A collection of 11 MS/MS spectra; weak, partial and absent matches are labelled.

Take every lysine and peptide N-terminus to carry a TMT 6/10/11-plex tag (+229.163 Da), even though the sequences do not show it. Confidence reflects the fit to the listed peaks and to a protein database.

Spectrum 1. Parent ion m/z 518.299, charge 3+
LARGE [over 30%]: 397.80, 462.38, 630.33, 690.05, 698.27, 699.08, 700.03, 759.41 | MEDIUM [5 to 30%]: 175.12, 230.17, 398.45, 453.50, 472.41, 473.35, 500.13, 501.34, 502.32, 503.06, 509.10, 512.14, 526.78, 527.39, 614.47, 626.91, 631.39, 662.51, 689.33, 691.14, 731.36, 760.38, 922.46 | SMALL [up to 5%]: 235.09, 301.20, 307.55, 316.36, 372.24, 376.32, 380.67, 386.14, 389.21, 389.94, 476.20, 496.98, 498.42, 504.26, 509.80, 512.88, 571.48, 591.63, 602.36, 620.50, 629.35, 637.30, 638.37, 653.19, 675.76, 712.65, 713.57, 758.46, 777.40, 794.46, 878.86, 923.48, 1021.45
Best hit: AAQ(deam)EEYVKR (prob. 99%)
Modified residues: deamidation on Q3
Chemical formula: C63[13C]8H115N15[15N]2O21
Share of listed intensity explained: 47%
Peak annotations:
175.12	y1+
301.20	b1+
372.24	b2+
397.80	y4++
462.38	y5++
501.34	b3+
526.78	y6++
614.47	y3-NH3+
626.91	y8++
630.33	b4+
690.05	b8++
759.41	b5+
760.38	b5+ iso1
794.46	y4+
922.46	b6+
1021.45	b7+

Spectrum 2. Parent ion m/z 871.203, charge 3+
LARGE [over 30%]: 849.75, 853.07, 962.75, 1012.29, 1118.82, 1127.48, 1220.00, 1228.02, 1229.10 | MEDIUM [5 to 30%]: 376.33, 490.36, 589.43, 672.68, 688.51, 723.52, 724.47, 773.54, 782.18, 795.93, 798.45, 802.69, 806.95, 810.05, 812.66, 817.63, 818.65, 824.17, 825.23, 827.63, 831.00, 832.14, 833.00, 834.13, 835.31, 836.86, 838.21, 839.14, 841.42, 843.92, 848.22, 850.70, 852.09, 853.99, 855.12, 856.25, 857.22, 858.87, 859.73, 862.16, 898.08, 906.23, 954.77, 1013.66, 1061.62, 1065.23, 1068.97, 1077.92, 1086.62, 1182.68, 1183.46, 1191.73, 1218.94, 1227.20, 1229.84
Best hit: FVAIIIEASGGGAFLVLPLHK via the M+1 peak (prob. 55%); else another sequence or form (prob. 45%)
Peak annotations:
376.33	y1+
723.52	y4+
773.54	b5+
782.18	b14++
798.45	y14++
1086.62	b8+

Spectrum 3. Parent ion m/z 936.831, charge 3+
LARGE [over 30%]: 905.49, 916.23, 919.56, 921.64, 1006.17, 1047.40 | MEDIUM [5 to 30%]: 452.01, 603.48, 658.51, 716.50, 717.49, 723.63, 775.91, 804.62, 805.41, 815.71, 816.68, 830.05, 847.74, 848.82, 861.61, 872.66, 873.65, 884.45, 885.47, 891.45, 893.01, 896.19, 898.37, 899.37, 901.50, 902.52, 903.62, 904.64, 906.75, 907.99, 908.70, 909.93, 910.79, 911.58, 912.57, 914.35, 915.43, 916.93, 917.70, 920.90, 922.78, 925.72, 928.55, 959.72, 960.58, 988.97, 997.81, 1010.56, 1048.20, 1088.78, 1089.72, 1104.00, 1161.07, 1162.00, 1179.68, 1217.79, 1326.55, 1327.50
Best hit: TREGNDLYHEM(diox)IESGVINLK (prob. 85%); else another sequence or form (prob. 15%)
Modified residues: dioxidation on M11
Chemical formula: C115[13C]8H200N30[15N]2O40S
Share of listed intensity explained: 26%
Peak annotations:
452.01	b6++
603.48	y3+
658.51	b9++
716.50	y4+
717.49	y4+ iso1
804.62	b11++
815.71	y5+
872.66	y6+
884.45	b6-H2O+
902.52	b6+
925.72	b13++
959.72	y7+
997.81	b15++
1047.40	b16++
1088.78	y8+
1089.72	y8+ iso1
1162.00	y18++

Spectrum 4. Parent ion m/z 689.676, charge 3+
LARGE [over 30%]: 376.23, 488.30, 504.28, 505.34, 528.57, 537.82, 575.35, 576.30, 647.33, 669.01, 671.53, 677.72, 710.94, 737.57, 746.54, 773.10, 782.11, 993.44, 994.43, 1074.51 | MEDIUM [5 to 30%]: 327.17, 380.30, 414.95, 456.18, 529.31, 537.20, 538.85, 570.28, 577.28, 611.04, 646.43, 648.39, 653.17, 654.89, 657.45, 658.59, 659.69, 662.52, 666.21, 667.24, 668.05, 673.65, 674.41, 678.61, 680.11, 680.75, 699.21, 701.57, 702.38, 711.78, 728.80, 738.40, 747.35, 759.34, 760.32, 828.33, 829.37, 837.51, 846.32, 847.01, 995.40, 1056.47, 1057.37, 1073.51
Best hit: NTDQASM(ox)PDNTAAQ(deam)K (prob. 75%); else NTDQASM(ox)PDN(deam)TAAQK (prob. 20%)
Peak annotations, taking the likeliest candidate:
376.23	y1+
380.30	b5++
505.34	y2+
537.82	y8++
576.30	y3+
577.28	y3+ iso1
647.33	y4+
648.39	y4+ iso1
654.89	y10++
710.94	b11++
746.54	b12++
759.34	b5+
760.32	b5+ iso1
782.11	b13++
828.33	b6-H2O+
837.51	b14-H2O++
846.32	b6+ or b14++
993.44	b7+
994.43	b7+ iso1
1056.47	y8-H2O+
1057.37	y8-H2O+ iso1
1074.51	y8+

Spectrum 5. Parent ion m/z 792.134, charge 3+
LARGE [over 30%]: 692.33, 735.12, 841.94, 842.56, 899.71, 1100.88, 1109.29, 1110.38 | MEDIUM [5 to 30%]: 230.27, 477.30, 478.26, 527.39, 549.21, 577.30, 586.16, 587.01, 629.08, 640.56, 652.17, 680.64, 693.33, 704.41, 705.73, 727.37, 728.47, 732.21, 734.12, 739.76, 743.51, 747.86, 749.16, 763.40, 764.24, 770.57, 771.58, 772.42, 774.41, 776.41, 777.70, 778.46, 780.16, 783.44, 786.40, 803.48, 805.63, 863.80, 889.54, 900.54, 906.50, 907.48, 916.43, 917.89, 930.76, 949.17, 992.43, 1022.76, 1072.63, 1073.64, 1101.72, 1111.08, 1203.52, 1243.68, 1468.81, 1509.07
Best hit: TFVN(deam)ITPAEVGVLVGKDR (prob. 99%)
Modified residues: deamidation on N4
Chemical formula: C102[13C]8H182N24[15N]2O31
Share of listed intensity explained: 50%
Peak annotations:
478.26	b2+
549.21	a3+
577.30	b3+
586.16	y9++
652.17	b10++
680.64	b11++
692.33	b4+
693.33	b4+ iso1
704.41	y4+
735.12	y12++
776.41	y13-H2O++
803.48	y5+
841.94	y14++
889.54	b6-NH3+
899.71	y15++
906.50	b6+
907.48	b6+ iso1
916.43	y6+
949.17	y16++
1022.76	y17++
1072.63	y8+
1073.64	y8+ iso1
1100.88	b17++
1203.52	b9+
1468.81	y12+

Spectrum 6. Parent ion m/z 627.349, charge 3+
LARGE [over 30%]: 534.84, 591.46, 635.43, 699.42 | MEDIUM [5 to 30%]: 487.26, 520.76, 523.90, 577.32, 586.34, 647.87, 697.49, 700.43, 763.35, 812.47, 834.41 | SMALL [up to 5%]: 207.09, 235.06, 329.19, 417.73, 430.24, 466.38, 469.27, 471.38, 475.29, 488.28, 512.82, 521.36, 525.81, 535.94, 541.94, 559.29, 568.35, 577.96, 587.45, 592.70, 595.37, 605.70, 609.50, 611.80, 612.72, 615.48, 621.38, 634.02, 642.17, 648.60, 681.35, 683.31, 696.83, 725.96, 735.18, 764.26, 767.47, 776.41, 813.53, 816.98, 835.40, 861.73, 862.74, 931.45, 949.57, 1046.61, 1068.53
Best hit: LQM(diox)EAPHIIVGTPGR (prob. 90%)
Modified residues: dioxidation on M3
Chemical formula: C79[13C]4H139N22[15N]O24S
Share of listed intensity explained: 66%
Peak annotations:
430.24	y4+
475.29	y9++
487.26	y5+
488.28	y5+ iso1
523.90	y10++
525.81	b7-H2O++
534.84	b7++
559.29	y11++
568.35	y6-H2O+
586.34	y6+
587.45	y6+ iso1
591.46	b8++
647.87	b9++
681.35	y7-H2O+
697.49	b10++
699.42	y7+
700.43	y7+ iso1
725.96	b11++
763.35	b4+
764.26	b4+ iso1
767.47	b12-H2O++
812.47	y8+
813.53	y8+ iso1
834.41	b5+
835.40	b5+ iso1
931.45	b6+
949.57	y9+
1046.61	y10+
1068.53	b7+

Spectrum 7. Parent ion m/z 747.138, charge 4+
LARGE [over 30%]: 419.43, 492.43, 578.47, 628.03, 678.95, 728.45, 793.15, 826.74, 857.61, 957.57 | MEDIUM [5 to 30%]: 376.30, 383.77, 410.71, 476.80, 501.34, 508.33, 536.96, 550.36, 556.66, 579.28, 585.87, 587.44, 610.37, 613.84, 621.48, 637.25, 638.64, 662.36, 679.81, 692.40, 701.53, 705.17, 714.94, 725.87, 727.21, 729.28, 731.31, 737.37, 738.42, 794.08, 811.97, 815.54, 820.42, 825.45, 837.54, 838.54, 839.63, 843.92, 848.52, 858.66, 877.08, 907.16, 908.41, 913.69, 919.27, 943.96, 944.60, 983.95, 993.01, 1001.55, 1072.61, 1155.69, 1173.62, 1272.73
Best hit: GFGFVTYATVEEVDAAM(ox)N(deam)ARPHK (prob. 99%)
Modified residues: oxidation on M17 and deamidation on N18
Chemical formula: C128[13C]8H207N31[15N]2O40S
Share of listed intensity explained: 55%
Peak annotations:
376.30	y1+
383.77	y4++
419.43	y5++
476.80	y6++
536.96	b8++
550.36	y7++
585.87	y8++
610.37	y3+
678.95	y10++
692.40	b11-H2O++
701.53	b11++
728.45	y11++
737.37	b5+
793.15	y12++
815.54	b13++
820.42	b6-H2O+ or y5-NH3+
837.54	y5+
838.54	b6+
839.63	b6+ iso1
848.52	y13-H2O++
857.61	y13++
907.16	y14++
943.96	b16++
957.57	y15++
993.01	y16++
1001.55	b7+
1072.61	b8+
1155.69	b9-H2O+
1173.62	b9+
1272.73	b10+

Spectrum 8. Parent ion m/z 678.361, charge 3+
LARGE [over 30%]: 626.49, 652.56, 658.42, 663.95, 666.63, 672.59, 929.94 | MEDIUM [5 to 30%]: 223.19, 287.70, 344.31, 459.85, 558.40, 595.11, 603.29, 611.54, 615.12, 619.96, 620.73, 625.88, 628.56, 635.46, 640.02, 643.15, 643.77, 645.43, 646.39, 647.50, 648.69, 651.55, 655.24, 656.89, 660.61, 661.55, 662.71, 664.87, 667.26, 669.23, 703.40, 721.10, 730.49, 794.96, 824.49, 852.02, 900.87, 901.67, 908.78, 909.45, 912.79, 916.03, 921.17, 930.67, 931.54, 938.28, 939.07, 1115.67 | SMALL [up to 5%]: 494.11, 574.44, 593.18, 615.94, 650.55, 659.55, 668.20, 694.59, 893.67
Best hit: RLQ(deam)SIGTENTEENRR (prob. 95%)
Modified residues: deamidation on Q3
Chemical formula: C79[13C]4H142N27[15N]O31
Share of listed intensity explained: 31%
Peak annotations:
223.19	y3++
287.70	y4++
459.85	y7++
558.40	b8++
574.44	y4+
603.29	y10++
628.56	b3+
656.89	b10-H2O++
672.59	precursor-H2O+++
703.40	y5+ or y12++
730.49	b11++
794.96	b12++
824.49	y14++
852.02	b13++
921.17	b14-H2O++
929.94	b14++
1115.67	b8+

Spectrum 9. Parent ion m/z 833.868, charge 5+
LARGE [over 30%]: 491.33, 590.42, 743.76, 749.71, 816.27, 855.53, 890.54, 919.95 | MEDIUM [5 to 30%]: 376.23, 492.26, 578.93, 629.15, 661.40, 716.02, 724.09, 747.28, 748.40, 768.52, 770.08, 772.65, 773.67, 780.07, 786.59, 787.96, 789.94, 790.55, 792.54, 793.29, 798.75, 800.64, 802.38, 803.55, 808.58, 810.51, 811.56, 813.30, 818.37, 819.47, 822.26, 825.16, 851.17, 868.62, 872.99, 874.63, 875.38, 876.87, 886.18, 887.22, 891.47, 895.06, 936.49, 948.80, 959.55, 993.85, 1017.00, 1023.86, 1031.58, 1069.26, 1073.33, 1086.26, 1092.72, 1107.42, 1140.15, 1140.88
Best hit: FELTGIPPAPR(me)GVPQIEVTFDIDANGILNVSAVDK (prob. 30%); else another sequence or form (prob. 70%)
Peak annotations:
376.23	y1+
491.33	y2+
492.26	y2+ iso1
590.42	y3+
661.40	y4+
748.40	y5+
789.94	b13++
890.54	b6+
891.47	b6+ iso1
1023.86	b17++
1073.33	b18++

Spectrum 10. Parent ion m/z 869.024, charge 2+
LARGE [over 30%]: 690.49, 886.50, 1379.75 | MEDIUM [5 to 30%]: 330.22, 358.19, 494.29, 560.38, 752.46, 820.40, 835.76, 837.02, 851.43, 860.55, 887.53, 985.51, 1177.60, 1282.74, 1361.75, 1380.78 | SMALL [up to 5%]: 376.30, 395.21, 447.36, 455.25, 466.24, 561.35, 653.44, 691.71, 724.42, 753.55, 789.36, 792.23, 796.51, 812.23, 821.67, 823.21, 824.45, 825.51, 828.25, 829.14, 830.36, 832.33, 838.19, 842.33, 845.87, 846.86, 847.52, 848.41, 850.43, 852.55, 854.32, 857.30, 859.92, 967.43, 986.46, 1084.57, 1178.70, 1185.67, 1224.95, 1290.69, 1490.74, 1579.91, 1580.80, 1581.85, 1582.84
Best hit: QPPTVVPGGDLAK (prob. 99%)
Modified residues: only the fixed ones
Chemical formula: C73[13C]8H135N17[15N]2O22
Share of listed intensity explained: 78%
Peak annotations:
330.22	a1+
358.19	b1+
376.30	y1+
395.21	y6++
447.36	y2+
455.25	b2+
560.38	y3+
561.35	y3+ iso1
653.44	b4+
690.49	y12++
724.42	a5+
752.46	b5+
753.55	b5+ iso1
789.36	y6+
851.43	b6+
852.55	b6+ iso1
886.50	y7+
887.53	y7+ iso1
985.51	y8+
986.46	y8+ iso1
1084.57	y9+
1177.60	b10+
1178.70	b10+ iso1
1185.67	y10+
1282.74	y11+
1290.69	b11+
1379.75	y12+
1380.78	y12+ iso1

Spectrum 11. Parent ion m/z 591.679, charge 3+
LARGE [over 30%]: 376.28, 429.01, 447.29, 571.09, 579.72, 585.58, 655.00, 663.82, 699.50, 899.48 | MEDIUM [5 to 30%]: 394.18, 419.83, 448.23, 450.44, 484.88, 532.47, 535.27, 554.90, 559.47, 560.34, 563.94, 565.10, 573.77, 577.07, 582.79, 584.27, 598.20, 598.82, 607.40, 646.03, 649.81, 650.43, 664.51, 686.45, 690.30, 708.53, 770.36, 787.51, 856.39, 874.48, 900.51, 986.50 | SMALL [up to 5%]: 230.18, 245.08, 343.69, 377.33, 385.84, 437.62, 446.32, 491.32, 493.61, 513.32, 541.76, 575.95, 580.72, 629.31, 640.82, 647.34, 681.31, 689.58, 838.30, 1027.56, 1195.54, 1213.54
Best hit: GILAADEST(-h2o)GSIAK (prob. 65%); else GILAADESTGS(-h2o)IAK (prob. 15%); else another sequence or form (prob. 20%)
Peak annotations, taking the likeliest candidate:
376.28	y1+
377.33	y1+ iso1
394.18	y6++
447.29	y2+
448.23	y2+ iso1
450.44	b7++
484.88	b8-H2O++
513.32	b3+
535.27	b9++
554.90	b10-H2O++
560.34	y3+
563.94	b10++
584.27	b4+
585.58	precursor-H2O+++
598.20	b11-H2O++
607.40	b11++
629.31	y4-H2O+
647.34	y4+
655.00	b12-H2O++
663.82	b12++
686.45	y5-H2O+
690.30	b13-H2O++
699.50	b13++
770.36	b6+
787.51	y6+
874.48	y7+
899.48	b7+
900.51	b7+ iso1
986.50	b8+
1195.54	b11-H2O+
1213.54	b11+

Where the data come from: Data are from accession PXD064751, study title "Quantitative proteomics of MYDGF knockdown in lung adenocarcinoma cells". The sample originates from Homo sapiens. The protease here was trypsin. Instrument: Orbitrap Fusion Lumos (fragmentation by CID). Fragment tolerance: 0.5 m/z.